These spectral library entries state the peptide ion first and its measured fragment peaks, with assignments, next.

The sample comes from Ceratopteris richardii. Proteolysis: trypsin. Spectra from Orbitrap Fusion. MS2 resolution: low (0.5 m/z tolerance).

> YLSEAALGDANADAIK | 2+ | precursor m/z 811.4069
545.29	28	?
617.27	16	b6-18
625.42	10	?
631.37	7	y6
635.31	14	b6
673.41	7	y14^2
682.19	6	?
701.39	14	?
702.43	10	y7
703.38	6	?
720.35	7	a7
730.38	14	b7-18
741.47	6	?
748.41	29	b7
749.42	9	b7 13C
758.46	31	?
759.38	25	?
770.66	6	?
777.34	14	?
793.41	22	?
794.18	9	?
802.47	30	precursor-18^2
845.40	55	?
846.37	28	?
874.43	100	y9
875.41	22	y9 13C
920.44	6	b9
944.48	9	?
987.51	46	y10
988.44	9	y10 13C
1001.52	18	?
1058.59	27	y11
1059.51	18	y11 13C
1077.43	15	?
1102.58	23	?
1103.60	10	?
1129.71	13	y12
1249.67	12	?
1345.67	8	?
1475.67	7	b15
Probability: 98%

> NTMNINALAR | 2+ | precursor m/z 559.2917
216.05	9	b2
246.03	14	y2
299.09	7	?
329.32	6	?
345.16	83	?
359.32	17	y3
360.17	26	?
430.40	9	y4
435.73	9	?
448.96	7	?
451.94	7	y8^2
469.62	7	?
471.99	6	?
487.79	6	?
500.80	12	?
502.27	17	y9^2
503.12	9	?
513.26	13	?
514.98	33	?
533.48	7	?
540.63	9	?
541.42	60	?
542.19	7	?
543.39	12	?
544.41	17	y5
550.01	100	precursor-18^2
550.75	85	?
603.18	6	?
657.48	10	y6
674.67	8	?
701.65	10	?
717.52	8	?
759.61	7	?
771.34	41	y7
772.33	15	y7 13C
773.46	8	?
902.43	41	y8
903.54	22	y8 13C
915.43	6	a9
937.33	6	?
Probability: 99%